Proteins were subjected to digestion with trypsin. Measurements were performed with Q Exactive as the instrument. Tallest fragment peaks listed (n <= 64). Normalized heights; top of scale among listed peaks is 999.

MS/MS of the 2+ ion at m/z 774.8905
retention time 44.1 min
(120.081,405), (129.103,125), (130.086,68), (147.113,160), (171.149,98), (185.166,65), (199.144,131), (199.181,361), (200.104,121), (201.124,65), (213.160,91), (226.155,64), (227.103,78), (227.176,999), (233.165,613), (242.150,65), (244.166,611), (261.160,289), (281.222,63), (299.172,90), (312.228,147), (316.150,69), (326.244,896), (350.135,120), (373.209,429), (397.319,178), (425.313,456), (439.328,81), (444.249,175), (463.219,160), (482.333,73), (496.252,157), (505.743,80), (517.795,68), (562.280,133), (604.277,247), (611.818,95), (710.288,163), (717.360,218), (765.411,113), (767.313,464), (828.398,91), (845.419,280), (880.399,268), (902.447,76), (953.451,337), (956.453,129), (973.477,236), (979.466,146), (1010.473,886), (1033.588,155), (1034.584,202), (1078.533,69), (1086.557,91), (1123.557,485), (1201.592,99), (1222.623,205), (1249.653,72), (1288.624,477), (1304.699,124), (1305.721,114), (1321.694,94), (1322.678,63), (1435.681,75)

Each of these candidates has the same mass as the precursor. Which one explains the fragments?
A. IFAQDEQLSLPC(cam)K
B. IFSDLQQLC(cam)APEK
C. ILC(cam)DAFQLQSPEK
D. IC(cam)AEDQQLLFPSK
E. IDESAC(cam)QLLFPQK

B; IFSDLQQLC(cam)APEK. The b and y ions that match come to 4 for A, 13 for B, 4 for C, 2 for D and 3 for E.

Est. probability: 0.98
Fragment ions: 120.081 (Imm-F); 129.103 (y1-H2O); 130.086 (y1-NH3); 147.113 (y1); 233.165 (a2); 261.160 (b2); 316.150 (SDL internal); 350.135 (FSD internal); 373.209 (y3); 444.249 (y4); 463.219 (b4); 604.277 (y5); 717.360 (y6); 828.398 (y7-NH3); 845.419 (y7); 956.453 (y8-NH3); 973.477 (y8); 1086.557 (y9); 1201.592 (y10); 1288.624 (y11); 1435.681 (y12)